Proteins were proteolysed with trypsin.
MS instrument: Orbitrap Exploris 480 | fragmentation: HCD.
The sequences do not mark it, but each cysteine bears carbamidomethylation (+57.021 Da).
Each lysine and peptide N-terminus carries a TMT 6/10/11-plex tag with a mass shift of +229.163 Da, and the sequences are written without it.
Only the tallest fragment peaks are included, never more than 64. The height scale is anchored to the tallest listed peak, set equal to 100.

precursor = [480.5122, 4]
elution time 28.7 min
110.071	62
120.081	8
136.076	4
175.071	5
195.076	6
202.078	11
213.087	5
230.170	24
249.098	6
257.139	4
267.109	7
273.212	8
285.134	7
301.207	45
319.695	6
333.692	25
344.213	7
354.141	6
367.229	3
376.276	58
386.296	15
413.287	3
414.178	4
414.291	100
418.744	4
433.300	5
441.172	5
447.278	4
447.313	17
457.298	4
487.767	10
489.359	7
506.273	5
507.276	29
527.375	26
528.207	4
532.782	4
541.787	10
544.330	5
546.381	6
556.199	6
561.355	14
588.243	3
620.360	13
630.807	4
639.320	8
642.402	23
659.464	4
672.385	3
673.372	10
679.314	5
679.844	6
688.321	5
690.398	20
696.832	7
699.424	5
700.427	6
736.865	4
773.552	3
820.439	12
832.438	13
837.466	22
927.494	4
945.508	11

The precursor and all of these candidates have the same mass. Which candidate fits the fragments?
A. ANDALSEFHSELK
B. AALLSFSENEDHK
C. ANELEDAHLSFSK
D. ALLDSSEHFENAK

Answer: D (ALLDSSEHFENAK).

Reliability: secure
Annotation: 110.07 immonium H, 120.08 immonium F, 175.07 int(SS), 230.17 tag ion, 249.10 int(EH-18), 257.14 int(HF-28), 267.11 int(EH), 273.21 a1, 285.13 int(HF), 301.21 b1, 354.14 int(SEH), 376.28 y1, 386.30 a2, 414.18 int(EHF), 414.29 b2, 441.17 int(SSEH), 447.31 y2, 487.77 y6(2+), 527.38 b3, 532.78 b8-18(2+), 541.79 b8(2+), 544.33 y3-17, 561.36 y3, 630.81 y9-17(2+), 639.32 y9(2+), 642.40 b4, 672.39 y4-18, 673.37 y4-17, 679.84 b10(2+), 688.32 y10-17(2+), 690.40 y4, 696.83 y10(2+), 736.87 b11(2+), 820.44 y5-17, 837.47 y5, 927.49 b7-18, 945.51 b7